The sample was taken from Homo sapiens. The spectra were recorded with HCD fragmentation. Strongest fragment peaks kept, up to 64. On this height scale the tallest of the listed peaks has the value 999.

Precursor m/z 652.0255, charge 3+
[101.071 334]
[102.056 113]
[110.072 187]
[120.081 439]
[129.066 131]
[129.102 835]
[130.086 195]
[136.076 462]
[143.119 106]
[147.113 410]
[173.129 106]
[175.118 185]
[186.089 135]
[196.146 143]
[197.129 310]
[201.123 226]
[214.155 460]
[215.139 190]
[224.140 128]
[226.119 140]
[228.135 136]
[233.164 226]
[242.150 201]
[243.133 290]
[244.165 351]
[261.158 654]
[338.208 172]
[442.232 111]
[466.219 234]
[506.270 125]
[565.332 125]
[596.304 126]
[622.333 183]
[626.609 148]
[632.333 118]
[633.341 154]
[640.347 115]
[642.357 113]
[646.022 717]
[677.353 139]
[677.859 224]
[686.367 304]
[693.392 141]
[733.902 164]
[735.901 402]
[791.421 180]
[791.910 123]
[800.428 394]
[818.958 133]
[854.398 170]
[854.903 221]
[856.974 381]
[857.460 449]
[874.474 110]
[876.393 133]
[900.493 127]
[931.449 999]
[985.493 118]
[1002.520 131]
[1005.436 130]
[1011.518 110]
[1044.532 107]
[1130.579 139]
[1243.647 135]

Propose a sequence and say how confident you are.
#1 QLLEVQLQQNKELENK: 0.99

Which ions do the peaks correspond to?
y1-H2O 129.102, prec-H2O+++ 646.022, y2 261.158, a2 214.155, y1 147.113, y12++ 735.901, y13++ 800.428, y14++ 856.974, a1 101.071, y11++ 686.367, internal-LE 243.133, y11-NH3++ 677.859, b2 242.150, y1-NH3 130.086, internal-LE-CO 215.139, y10++ 622.333, y13-H2O++ 791.421, b3-NH3 338.208, b6-H2O 693.392, y9 1130.579, y11-H2O++ 677.353, internal-VQ 228.135, y10 1243.647, y8 1002.520, b2-H2O 224.140, b5-H2O 565.332, y13-NH3++ 791.910, y8-NH3 985.493, y5 632.333, imm E 102.056, y7 874.474

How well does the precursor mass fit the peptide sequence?
Since the calculated m/z is 652.0250, the error works out to +0.8 ppm.

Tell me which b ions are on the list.
b2.

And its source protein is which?
Golgin subfamily B member 1 (GOLGB1, Q14789), residues 2553 to 2568.

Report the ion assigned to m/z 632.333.
m/z 632.333: y5, the last 5 residues (ELENK), charge 1+.